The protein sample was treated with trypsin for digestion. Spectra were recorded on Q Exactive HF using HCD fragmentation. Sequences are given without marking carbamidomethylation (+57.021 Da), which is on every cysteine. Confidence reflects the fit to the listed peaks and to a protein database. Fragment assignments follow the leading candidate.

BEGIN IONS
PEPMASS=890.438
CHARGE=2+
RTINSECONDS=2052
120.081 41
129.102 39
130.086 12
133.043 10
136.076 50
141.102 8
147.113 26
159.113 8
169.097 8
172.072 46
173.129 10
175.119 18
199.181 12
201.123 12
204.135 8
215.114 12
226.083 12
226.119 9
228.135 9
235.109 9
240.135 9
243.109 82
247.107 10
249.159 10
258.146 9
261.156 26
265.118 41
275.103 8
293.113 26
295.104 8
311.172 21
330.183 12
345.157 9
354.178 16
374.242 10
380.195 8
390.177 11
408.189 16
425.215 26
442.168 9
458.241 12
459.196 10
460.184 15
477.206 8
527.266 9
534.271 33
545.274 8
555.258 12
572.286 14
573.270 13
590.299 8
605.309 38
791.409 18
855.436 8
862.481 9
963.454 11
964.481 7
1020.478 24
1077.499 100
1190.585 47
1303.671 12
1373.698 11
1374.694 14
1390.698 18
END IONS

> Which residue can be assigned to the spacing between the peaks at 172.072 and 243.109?
A residue mass of 71.037, that of alanine (A), matches the observed gap of 71.037.

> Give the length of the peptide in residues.
18 residues.

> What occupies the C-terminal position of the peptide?
Lysine (K).

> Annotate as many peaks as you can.
immonium F = 120.081, y1-H2O = 129.102, y1-NH3 = 130.086, immonium C(cam) = 133.043, y1 = 147.113, b2 = 172.072, int. SL-CO = 173.129, int. SL = 201.123, a3 = 215.114, b3-NH3 = 226.083, int. IN = 228.135, int. FS = 235.109, int. SVA-H2O = 240.135, b3 = 243.109, int. SVA = 258.146, y2 = 261.156, int. ACI = 345.157, y3 = 374.242, b4 = 390.177, b5-H2O = 459.196, b5-NH3 = 460.184, b5 = 477.206, y4 = 534.271, b6-H2O = 572.286, b6-NH3 = 573.270, b6 = 590.299, y5 = 605.309, y7 = 791.409, y9 = 963.454, y10 = 1020.478, y11 = 1077.499, y12 = 1190.585, y13 = 1303.671, y14 = 1390.698

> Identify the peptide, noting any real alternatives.
NGAFSLIGGGDSVACINK (firm, 99%)

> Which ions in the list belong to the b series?
b2, b3, b4, b5 and b6.

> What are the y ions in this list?
y1, y2, y3, y4, y5, y7, y9, y10, y11, y12, y13 and y14.

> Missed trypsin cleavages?
No missed cleavages.